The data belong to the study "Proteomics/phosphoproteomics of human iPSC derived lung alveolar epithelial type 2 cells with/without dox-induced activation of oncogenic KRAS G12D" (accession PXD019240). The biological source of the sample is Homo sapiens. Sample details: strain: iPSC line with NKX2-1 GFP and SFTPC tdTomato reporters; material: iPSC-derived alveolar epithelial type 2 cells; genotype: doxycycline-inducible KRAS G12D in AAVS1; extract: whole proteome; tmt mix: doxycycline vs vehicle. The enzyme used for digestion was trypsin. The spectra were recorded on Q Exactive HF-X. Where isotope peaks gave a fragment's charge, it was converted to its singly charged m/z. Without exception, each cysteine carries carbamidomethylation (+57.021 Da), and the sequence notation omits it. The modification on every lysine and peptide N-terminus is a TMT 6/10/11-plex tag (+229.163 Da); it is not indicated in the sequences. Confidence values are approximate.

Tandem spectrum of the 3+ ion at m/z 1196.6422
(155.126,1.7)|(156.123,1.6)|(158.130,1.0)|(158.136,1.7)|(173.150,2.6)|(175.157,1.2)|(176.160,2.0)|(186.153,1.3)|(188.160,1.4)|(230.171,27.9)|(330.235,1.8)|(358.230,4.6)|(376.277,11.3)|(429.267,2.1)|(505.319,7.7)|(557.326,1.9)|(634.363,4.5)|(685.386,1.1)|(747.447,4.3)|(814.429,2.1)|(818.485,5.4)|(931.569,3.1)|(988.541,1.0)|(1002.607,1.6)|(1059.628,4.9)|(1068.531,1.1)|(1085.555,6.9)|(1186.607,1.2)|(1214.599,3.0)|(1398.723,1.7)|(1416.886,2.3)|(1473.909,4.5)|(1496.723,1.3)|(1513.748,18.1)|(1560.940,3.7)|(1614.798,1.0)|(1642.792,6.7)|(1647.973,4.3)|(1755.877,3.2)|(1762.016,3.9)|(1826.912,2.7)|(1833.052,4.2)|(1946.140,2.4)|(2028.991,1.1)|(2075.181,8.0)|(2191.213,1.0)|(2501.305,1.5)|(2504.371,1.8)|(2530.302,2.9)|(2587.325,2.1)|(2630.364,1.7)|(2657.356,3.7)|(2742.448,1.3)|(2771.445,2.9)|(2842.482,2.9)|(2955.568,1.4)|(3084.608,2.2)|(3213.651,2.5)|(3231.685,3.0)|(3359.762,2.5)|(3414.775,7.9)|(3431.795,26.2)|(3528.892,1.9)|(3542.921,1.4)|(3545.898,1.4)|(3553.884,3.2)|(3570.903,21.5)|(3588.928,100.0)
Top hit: QAQQERDELADEIANSSGKGALALEEK - 99%
PTMs: only the fixed ones
Share of listed intensity explained: 45%
Cleavages seen: 24 of 26
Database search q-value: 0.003
Source protein: Myosin-9 (MYH9, P35579)
Position in protein: 1698-1724
Order taken from the database: R6-D7, L9-A10
Peak assignments: y(1) +K = 376.277 | y(2) +E = 505.319 | y(3) +E = 634.363 | y(4) +L = 747.447 | y(5) +A = 818.485 | y(6) +L = 931.569 | y(7) +A = 1002.607 | y(8) +G = 1059.628 | y(9) +K = 1416.886 | y(10) +G = 1473.909 | y(11) +S = 1560.940 | y(12) +S = 1647.973 | y(13) +N = 1762.016 | y(14) +A = 1833.052 | y(15) +I = 1946.140 | y(16) +E = 2075.181 | b(1) +Q = 358.230 | b(2) +A = 429.267 | b(3) +Q = 557.326 | b(4) +Q = 685.386 | b(5) +E = 814.429 | b(7) +RD = 1085.555 | b(8) +E = 1214.599 | b(10) +LA = 1398.723 | b(11) +D = 1513.748 | b(12) +E = 1642.792 | b(13) +I = 1755.877 | b(14) +A = 1826.912 | b(21) = 2657.356 | y(26)-NH3 = 3213.651 | b(7)-NH3 = 1068.531 | b(11)-NH3 = 1496.723 | a(1) = 330.235 | a(8) = 1186.607 | a(12) = 1614.798 | cleaved tag = 230.171